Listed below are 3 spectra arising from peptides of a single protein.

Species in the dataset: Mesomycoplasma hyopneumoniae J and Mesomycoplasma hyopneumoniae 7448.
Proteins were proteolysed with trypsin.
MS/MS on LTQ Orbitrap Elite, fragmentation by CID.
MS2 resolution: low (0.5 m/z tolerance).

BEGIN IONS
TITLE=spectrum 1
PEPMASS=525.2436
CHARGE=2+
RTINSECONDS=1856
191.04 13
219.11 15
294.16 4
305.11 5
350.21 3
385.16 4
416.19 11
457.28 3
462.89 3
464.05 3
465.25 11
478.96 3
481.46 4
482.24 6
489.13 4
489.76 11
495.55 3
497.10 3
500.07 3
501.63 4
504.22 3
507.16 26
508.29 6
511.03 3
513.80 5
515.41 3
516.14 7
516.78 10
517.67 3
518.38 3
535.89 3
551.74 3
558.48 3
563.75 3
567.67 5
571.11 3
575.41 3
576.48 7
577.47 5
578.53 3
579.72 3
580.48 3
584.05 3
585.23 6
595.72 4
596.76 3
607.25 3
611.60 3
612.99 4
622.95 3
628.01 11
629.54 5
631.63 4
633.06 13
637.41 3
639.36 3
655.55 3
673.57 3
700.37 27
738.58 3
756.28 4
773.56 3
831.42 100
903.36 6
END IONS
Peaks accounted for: 191.04 is a(2), 219.11 is b(2), 294.16 is y(2), 350.21 is b(3), 416.19 is y(6) 2+, 457.28 is y(3), 465.25 is b(4), 489.76 is y(7) 2+, 585.23 is y(4), 700.37 is y(5), 756.28 is b(6), 831.42 is y(6), 903.36 is b(7)
Likeliest peptide: AFMDQYFK [99%]

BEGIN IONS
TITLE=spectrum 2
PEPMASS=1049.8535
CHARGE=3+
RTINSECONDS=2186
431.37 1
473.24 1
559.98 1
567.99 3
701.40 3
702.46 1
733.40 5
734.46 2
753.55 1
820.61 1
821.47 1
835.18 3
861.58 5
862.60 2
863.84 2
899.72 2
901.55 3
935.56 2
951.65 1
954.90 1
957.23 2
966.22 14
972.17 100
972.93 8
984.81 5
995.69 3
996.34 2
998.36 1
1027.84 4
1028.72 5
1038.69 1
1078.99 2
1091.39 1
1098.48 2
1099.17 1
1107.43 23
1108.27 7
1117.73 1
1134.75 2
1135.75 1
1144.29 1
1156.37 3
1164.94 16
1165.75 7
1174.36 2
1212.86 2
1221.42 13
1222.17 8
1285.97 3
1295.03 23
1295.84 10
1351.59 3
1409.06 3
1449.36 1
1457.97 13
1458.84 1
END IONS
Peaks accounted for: 567.99 is y(10) 2+, 733.40 is y(6), 734.46 is y(6) 13C, 835.18 is y(14) 2+, 861.58 is y(7), 862.60 is y(7) 13C, 966.22 is y(26)-H2O 3+ or y(26)-NH3 3+, 972.17 is y(26) 3+, 984.81 is y(17) 2+, 995.69 is y(27) 3+, 1027.84 is y(18) 2+, 1078.99 is y(19) 2+, 1107.43 is y(20) 2+, 1164.94 is y(21) 2+, 1221.42 is y(22) 2+, 1295.03 is y(23) 2+, 1351.59 is y(24) 2+, 1409.06 is y(25) 2+
Likeliest peptide: YAPDIFLDGTSGLEYKQDTGDKPYLQGR [99%]

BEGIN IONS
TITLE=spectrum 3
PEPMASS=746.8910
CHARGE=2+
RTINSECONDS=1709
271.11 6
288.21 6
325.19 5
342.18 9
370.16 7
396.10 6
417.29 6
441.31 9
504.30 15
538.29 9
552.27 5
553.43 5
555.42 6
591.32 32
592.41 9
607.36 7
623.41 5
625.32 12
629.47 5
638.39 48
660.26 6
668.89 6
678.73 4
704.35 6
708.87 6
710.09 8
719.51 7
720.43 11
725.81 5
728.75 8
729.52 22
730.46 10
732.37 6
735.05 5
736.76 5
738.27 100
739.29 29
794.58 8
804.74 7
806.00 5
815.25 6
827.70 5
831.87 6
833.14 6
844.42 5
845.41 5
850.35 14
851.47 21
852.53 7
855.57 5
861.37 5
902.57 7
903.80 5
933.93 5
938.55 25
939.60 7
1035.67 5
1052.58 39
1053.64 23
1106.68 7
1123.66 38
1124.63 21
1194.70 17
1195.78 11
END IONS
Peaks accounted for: 288.21 is y(2), 342.18 is a(5), 370.16 is b(5), 417.29 is y(3), 441.31 is b(6), 504.30 is y(4), 538.29 is b(7)-NH3, 555.42 is b(7), 591.32 is y(5), 592.41 is y(5) 13C, 625.32 is b(8)-NH3, 668.89 is y(13) 2+, 720.43 is y(6)-H2O, 851.47 is y(7), 852.53 is y(7) 13C, 902.57 is b(10), 938.55 is y(8), 939.60 is y(8) 13C, 1052.58 is y(9), 1053.64 is y(9) 13C, 1106.68 is y(10)-NH3, 1123.66 is y(10), 1124.63 is y(10) 13C, 1194.70 is y(11), 1195.78 is y(11) 13C
Likeliest peptide: VGAAAANSIFSSEIR [99%]

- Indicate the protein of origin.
  Putative p76 membrane protein (MHJ_0494, Q4A9J1, Mesomycoplasma hyopneumoniae).

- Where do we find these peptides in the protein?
  VGAAAANSIFSSEIR (740-754), YAPDIFLDGTSGLEYKQDTGDKPYLQGR (1076-1103), AFMDQYFK (1417-1424).

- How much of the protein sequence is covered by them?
  Together they cover 51 out of 1427 residues (4%).